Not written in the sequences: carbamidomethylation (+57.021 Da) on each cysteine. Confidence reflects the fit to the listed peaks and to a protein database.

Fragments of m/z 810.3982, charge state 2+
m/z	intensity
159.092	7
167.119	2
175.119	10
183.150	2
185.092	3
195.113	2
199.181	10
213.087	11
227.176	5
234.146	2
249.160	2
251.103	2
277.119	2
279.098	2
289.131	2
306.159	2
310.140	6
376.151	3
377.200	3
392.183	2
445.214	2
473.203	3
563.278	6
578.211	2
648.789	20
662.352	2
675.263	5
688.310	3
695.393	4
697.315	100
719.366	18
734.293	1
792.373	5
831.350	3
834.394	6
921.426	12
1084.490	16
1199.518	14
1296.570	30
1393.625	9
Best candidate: LLPPDYSDGVWAMR - 0.99
PTMs: none; Error: +0.3 ppm; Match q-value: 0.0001; Species: Bombyx mori; Measured neutral mass: 1618.782 Da; Order not fixed by the main ion series: none
Fragment matches:
159.092	7	immonium W
167.119	2	int. PP-28
175.119	10	y1
183.150	2	none
185.092	3	int. PD-28
195.113	2	int. PP
199.181	10	a2
213.087	11	int. PD
227.176	5	b2
234.146	2	none
249.160	2	none
251.103	2	int. YS
277.119	2	none
279.098	2	int. DY
289.131	2	y2-17
306.159	2	y2
310.140	6	int. PPD
376.151	3	int. PDY
377.200	3	y3
392.183	2	none
445.214	2	none
473.203	3	int. PPDY
563.278	6	y4
578.211	2	int. PDYSD
648.789	20	y11^2+
662.352	2	y5
675.263	5	int. PPDYSD
688.310	3	y12-18^2+
695.393	4	none
697.315	100	y12^2+
719.366	18	y6
734.293	1	none
792.373	5	none
831.350	3	none
834.394	6	y7
921.426	12	y8
1084.490	16	y9
1199.518	14	y10
1296.570	30	y11
1393.625	9	y12

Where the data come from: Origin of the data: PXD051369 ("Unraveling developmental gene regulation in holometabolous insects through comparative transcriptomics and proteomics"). Species: Bombyx mori. Recorded for this sample: material: whole animal; time: egg, freshly laid (white); stage: egg. The proteins had been digested by trypsin. MS instrument: Orbitrap Exploris 480 | fragmentation: HCD.